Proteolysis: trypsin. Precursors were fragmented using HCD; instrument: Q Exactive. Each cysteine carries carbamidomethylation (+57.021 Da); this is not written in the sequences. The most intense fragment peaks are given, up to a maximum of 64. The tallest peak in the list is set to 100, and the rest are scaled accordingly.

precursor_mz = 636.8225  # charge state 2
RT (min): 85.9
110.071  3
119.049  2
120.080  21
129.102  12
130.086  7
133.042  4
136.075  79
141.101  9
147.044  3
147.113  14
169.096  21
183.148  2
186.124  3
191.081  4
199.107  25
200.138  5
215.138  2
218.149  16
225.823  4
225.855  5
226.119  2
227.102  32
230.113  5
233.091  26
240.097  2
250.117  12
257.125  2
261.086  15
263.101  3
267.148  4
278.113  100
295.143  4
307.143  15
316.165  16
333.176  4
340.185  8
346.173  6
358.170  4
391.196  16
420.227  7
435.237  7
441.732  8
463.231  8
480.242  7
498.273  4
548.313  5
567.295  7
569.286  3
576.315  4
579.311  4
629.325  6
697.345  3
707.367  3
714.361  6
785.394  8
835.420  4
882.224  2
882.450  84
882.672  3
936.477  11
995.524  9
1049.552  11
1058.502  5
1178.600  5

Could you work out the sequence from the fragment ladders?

The precursor at m/z 636.8225 with charge 2+ has a neutral mass of 1271.630 Da.

The y-ion series, read from the C-terminus, with a start of 19.018 (water plus a proton):
y1 147.113: +128.095 = K
y2 307.143: +160.030 = C(+57.02)
y3 420.227: +113.084 = L/I
y4 567.295: +147.068 = F
y5 714.361: +147.066 = F
y6 785.394: +71.033 = A
y7 882.450: +97.056 = P
y8 995.524: +113.074 = L/I
Gap between the last y ion and the whole peptide (MH+): 277.11 = a gap that may be N + Y (this step gives no order)

b ladder (N-terminus first), start = proton (1.007):
b2 278.113: +277.106 = a gap that may be N + Y (this step gives no order)
b3 391.196: +113.083 = L/I

Combined: {277.106}LPAFFLCK. These steps give only the mass of each gap. L = Leu or Ile.

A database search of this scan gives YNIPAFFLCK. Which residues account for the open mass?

YN accounts for the 277.106 gap (calc. 277.106).
The whole peptide comes to 1271.637 Da, against 1271.630 measured.

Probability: 99%
Peak annotations: 120.08: immonium F, 129.10: y1-H2O, 130.09: y1-NH3, 133.04: immonium C(cam), 136.08: immonium Y, 141.10: int. PA-CO, 147.11: y1, 169.10: int. PA, 250.12: a2, 261.09: b2-NH3, 267.15: int. FF-CO, 278.11: b2, 295.14: int. FF, 307.14: y2, 316.17: int. PAF, 391.20: b3, 420.23: y3, 441.73: y7(2+), 463.23: int. PAFF, 498.27: y8(2+), 567.30: y4, 576.32: int. PAFFL, 714.36: y5, 785.39: y6, 835.42: b7-H2O, 882.45: y7, 995.52: y8